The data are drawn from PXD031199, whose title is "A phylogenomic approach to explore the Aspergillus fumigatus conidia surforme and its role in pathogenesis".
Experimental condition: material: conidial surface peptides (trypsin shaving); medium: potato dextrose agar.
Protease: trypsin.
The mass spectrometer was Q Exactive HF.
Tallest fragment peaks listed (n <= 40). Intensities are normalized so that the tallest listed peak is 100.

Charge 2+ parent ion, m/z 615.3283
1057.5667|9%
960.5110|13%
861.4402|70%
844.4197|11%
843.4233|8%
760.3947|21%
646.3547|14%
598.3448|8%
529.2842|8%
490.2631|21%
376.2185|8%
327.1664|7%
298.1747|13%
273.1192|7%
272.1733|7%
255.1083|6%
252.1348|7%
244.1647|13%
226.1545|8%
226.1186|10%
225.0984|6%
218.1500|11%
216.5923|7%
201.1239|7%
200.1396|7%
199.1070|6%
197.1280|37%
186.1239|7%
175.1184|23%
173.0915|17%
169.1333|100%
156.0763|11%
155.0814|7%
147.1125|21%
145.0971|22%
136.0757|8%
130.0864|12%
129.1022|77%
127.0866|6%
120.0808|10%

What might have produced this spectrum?
1. ATPVTNGVNGTAK (99%)

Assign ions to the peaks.
129.1022  y(1)-18
130.0864  y(1)-17
145.0971  a(2)
147.1125  y(1)
155.0814  b(2)-18
169.1333  int PV-28
173.0915  b(2)
197.1280  int PV
199.1070  int TP
200.1396  y(2)-18
201.1239  y(2)-17
218.1500  y(2)
252.1348  b(3)-18
255.1083  int TNG-18
273.1192  int TNG
298.1747  int TPV
376.2185  y(4)
490.2631  y(5)
529.2842  y(11)^2
646.3547  y(7)
760.3947  y(8)
843.4233  y(9)-18
844.4197  y(9)-17
861.4402  y(9)
960.5110  y(10)
1057.5667  y(11)